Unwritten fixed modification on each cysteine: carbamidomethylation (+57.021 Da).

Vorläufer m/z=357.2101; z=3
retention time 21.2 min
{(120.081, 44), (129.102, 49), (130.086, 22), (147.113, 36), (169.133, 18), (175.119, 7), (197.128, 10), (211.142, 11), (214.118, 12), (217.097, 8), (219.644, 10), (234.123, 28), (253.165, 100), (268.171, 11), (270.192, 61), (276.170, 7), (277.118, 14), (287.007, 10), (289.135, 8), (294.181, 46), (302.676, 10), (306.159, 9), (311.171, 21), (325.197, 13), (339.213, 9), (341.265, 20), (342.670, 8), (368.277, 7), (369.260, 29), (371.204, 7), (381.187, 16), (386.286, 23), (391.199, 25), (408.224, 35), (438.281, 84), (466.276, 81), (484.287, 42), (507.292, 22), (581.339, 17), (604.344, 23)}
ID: LRVD[Dehydrated]PVNFK
Probability correct: 0.90
Next best: none found
Chemical formula: C50H80N14O12
Precursor mass error: +0.4 ppm
Share of listed intensity explained: 75%
Neutral mass: 1068.608 Da
Order not fixed by the main ion series: L1-R2
Matched peaks: 120.081 [immonium F], 129.102 [y1-H2O], 130.086 [y1-NH3], 147.113 [y1], 169.133 [internal PV-CO], 197.128 [internal PV], 214.118 [internal VN], 253.165 [b2-NH3], 270.192 [b2], 276.170 [y2-H2O], 294.181 [y2], 302.676 [y5 2+], 311.171 [internal PVN], 341.265 [a3], 342.670 [y6-NH3 2+], 369.260 [b3], 391.199 [y3-NH3], 408.224 [y3], 438.281 [a4], 466.276 [b4], 507.292 [y4], 604.344 [y5]

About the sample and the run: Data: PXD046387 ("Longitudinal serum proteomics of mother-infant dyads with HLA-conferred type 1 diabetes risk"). Sample organism: Homo sapiens. The sample: material: cord blood serum; clinical group: HLA-conferred type 1 diabetes risk; time: birth. Proteolysis was carried out with trypsin. Note that the data were acquired on Q Exactive HF with HCD fragmentation.